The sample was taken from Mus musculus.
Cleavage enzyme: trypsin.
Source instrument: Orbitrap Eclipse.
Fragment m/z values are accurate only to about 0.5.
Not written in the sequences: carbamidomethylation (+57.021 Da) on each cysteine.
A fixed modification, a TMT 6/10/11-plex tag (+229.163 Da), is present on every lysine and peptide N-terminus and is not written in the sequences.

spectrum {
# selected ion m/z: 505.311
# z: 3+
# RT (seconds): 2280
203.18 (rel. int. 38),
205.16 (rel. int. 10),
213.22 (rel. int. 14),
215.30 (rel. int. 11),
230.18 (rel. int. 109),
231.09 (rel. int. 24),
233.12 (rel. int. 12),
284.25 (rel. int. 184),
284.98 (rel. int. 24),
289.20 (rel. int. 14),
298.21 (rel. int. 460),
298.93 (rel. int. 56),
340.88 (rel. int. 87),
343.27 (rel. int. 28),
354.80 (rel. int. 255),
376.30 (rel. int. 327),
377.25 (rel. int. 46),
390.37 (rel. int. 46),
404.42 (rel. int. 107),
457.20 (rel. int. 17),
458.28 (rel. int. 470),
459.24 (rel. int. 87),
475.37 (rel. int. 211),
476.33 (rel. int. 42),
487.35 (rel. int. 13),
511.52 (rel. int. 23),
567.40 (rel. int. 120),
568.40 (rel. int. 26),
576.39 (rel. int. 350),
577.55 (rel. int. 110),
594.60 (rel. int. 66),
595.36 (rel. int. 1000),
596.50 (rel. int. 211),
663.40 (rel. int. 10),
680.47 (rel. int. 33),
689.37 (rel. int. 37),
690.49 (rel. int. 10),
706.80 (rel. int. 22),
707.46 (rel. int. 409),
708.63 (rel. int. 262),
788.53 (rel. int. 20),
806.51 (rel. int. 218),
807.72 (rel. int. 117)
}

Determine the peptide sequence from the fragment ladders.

Precursor: m/z 505.311; charge: 3+; neutral mass: 1512.911 Da.

y ions in order from the C-terminus, measured from water plus a proton (19.018):
y1 376.30: +357.28 = K(+229.16)
y2 475.37: +99.07 = V
y3 576.39: +101.02 = T
y4 707.46: +131.07 = M
y5 806.51: +99.05 = V
MH+ minus the last y ion: 707.41 = an unresolved gap

Beginning at a proton (1.007), read the b ions from the N-terminus:
b1 343.27: +342.26 = L/I with the terminal +229.16
b2 458.28: +115.01 = D
b3 595.36: +137.08 = H

Joining the ladders at b 595.36 and y 806.51: 113.06 = L/I

Peptide matched to the spectrum: LDHIVMTVK, computed mass 1512.910 Da. These steps cannot tell L from I.

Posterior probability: 0.99
Annotation:
  298.21 b3^2
  343.27 b1
  376.30 y1
  377.25 y1 iso1
  404.42 b5^2
  458.28 b2
  459.24 b2 iso1
  475.37 y2
  476.33 y2 iso1
  567.40 a3
  576.39 y3
  577.55 y3 iso1
  595.36 b3
  596.50 b3 iso1
  707.46 y4
  788.53 y5-H2O
  806.51 y5